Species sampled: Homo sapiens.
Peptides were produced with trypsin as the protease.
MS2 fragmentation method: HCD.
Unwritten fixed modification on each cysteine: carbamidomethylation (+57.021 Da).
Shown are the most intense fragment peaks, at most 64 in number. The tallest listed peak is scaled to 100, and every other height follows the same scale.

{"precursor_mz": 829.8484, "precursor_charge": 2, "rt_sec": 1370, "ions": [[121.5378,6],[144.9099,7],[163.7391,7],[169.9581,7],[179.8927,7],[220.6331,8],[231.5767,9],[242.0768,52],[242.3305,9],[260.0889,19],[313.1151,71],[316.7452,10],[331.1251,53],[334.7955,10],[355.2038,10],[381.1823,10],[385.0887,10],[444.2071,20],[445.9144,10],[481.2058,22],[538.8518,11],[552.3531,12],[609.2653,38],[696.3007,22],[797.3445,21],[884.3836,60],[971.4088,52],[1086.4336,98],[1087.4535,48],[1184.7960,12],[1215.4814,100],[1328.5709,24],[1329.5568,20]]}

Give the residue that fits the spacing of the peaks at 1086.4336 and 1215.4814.
The difference is 129.0478, which corresponds to glutamate (E), residue mass 129.0426.

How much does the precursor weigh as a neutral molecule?
Multiplying (m/z − 1.00728) by 2 gives a neutral mass of 1657.682 Da.

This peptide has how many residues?
17 residues long.

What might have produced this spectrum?
* DGSALEDSSTSGASCSK - firm

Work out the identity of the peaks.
{"481.2058": "y4", "609.2653": "y6", "696.3007": "y7", "797.3445": "y8", "884.3836": "y9", "971.4088": "y10", "1086.4336": "y11", "1215.4814": "y12", "1328.5709": "y13", "260.0889": "b3", "331.1251": "b4", "444.2071": "b5", "242.0768": "b3-H2O", "313.1151": "b4-H2O"}

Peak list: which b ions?
b3, b4 and b5.

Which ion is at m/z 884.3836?
The ion observed at m/z 884.3836 is y9. It represents the last 9 residues (STSGASCSK), charge 1+.

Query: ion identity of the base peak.
The ion y12 gives the peak at m/z 1215.4814; it corresponds to the last 12 residues (EDSSTSGASCSK), charge 1+.

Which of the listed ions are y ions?
y4, y6, y7, y8, y9, y10, y11, y12 and y13.